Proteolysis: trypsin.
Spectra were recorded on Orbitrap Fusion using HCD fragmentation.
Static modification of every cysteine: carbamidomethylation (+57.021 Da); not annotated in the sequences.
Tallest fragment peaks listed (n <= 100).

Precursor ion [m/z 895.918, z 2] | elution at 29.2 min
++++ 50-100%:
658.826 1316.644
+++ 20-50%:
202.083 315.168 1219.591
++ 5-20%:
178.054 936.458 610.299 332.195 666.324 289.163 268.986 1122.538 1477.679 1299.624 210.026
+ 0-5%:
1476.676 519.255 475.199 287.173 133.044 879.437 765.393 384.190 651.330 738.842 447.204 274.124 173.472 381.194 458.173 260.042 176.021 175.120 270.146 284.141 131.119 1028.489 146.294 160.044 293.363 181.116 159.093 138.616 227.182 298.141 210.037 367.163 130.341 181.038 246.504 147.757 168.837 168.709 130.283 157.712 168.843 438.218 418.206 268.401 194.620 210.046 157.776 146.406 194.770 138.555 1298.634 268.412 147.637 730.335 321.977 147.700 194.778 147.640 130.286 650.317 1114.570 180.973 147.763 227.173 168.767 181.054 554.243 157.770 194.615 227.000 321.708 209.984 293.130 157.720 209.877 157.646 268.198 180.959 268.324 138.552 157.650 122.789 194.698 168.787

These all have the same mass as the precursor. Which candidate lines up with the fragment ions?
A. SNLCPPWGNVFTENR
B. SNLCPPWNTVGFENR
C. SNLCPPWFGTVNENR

Answer: A
b and y ions matched to peaks: 18 for A, 14 for B and 14 for C.

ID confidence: 99%
Fragment matches: 175.120 [y1]; 289.163 [y2]; 418.206 [y3]; 519.255 [y4]; 666.324 [y5]; 765.393 [y6]; 879.437 [y7]; 936.458 [y8]; 1122.538 [y9]; 1219.591 [y10]; 610.299 [y10++]; 1316.644 [y11]; 658.826 [y11++]; 1476.676 [y12]; 738.842 [y12++]; 202.083 [b2]; 315.168 [b3]; 475.199 [b4]; 1298.634 [y11-H2O]; 1299.624 [y11-NH3]; 650.317 [y11-NH3++]; 730.335 [y12-NH3++]; 298.141 [b3-NH3]; 458.173 [b4-NH3]; 554.243 [b5-H2O]; 287.173 [a3]; 447.204 [a4]; 274.124 [internal-LC]; 284.141 [internal-PW]; 381.194 [internal-PPW]; 438.218 [internal-PPWG]; 651.330 [internal-PPWGNV]; 133.044 [imm(C(cam))]; 159.093 [imm(W)]; 1477.679 [y12 13C]